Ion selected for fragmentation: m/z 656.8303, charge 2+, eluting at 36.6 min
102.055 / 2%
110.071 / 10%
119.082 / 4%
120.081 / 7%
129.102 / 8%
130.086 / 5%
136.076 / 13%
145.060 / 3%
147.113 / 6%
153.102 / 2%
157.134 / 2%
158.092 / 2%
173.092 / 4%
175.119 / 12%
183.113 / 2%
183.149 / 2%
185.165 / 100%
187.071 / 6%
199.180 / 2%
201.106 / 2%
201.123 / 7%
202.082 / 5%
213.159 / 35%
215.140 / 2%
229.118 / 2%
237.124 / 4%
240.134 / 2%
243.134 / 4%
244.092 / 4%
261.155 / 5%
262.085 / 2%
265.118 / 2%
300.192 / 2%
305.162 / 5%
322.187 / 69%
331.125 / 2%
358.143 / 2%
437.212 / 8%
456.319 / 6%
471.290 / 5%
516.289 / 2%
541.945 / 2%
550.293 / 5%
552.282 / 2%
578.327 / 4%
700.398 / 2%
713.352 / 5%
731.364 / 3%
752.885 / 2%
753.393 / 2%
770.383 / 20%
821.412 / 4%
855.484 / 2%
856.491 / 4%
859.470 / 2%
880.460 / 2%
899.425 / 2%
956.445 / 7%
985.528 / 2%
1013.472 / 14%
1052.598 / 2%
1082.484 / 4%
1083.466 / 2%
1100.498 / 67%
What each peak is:
mz,ion
102.06,Imm-E
120.08,Imm-F
136.08,Imm-Y
145.06,int(SG)
158.09,y1-NH3
175.12,y1
183.11,int(IS-H2O)
185.17,a2
187.07,int(GE)
201.12,int(IS)
202.08,int(SGG)
213.16,b2
229.12,int(ID)
244.09,int(GGE)
300.19,b3
305.16,y2-NH3
322.19,y2
331.13,int(SGGE)
437.21,y3
550.29,y4
713.35,y5
770.38,y6
899.43,y7
956.45,y8
1013.47,y9
1082.48,y10-H2O
1083.47,y10-NH3
1100.50,y10
Proposed peptide: VISGGEGYIDFR (confidence 0.80); alternatively VLSGGEGYIDFR (confidence 0.20)
I/L variants: identical fragment masses.
Neutral mass: 1311.646 Da

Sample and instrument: Taxonomy: Homo sapiens. The sample: run type: fraction series; strain: HCCLM3; material: cells; health: hepatocellular carcinoma; method: Q Exactive, data-dependent LC-MS/MS. Tandem mass spectra were obtained by HCD.